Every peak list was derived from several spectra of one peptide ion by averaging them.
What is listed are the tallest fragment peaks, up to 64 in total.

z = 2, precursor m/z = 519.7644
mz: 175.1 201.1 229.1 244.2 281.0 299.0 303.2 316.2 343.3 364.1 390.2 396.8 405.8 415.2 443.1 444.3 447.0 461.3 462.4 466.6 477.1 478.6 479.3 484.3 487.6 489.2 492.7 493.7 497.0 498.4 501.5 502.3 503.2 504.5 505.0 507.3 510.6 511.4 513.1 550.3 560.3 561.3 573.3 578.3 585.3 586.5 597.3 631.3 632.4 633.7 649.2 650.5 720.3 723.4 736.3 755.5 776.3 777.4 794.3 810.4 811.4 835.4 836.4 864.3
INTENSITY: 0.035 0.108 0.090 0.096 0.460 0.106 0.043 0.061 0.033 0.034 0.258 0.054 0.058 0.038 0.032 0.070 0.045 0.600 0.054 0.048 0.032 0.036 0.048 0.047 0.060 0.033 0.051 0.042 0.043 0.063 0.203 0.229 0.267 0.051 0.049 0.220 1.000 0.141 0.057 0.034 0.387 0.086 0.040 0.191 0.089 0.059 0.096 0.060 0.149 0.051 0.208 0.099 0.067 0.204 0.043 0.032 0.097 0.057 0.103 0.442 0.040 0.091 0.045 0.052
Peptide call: DLSYVASQR
P(correct): 99%
Next best: none
Formula: C44H71N13O16
Fragment matches:
y1 175.1
a2 201.1
b2 229.1
y5(2+) 281.0
y2 303.2
b3 316.2
y3 390.2
y4-NH3 444.3
y4 461.3
b4 479.3
prec-H2O(2+) 510.6
a5 550.3
y5 560.3
y5 M+1 561.3
b5 578.3
b6-H2O 631.3
b6 649.2
y6 723.4
b7 736.3
y7 810.4
y7 M+1 811.4

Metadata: In terms of species, the sample is from Schizosaccharomyces pombe. Ions fragmented via CID. Low-resolution MS/MS; allow 0.5 m/z on fragment masses.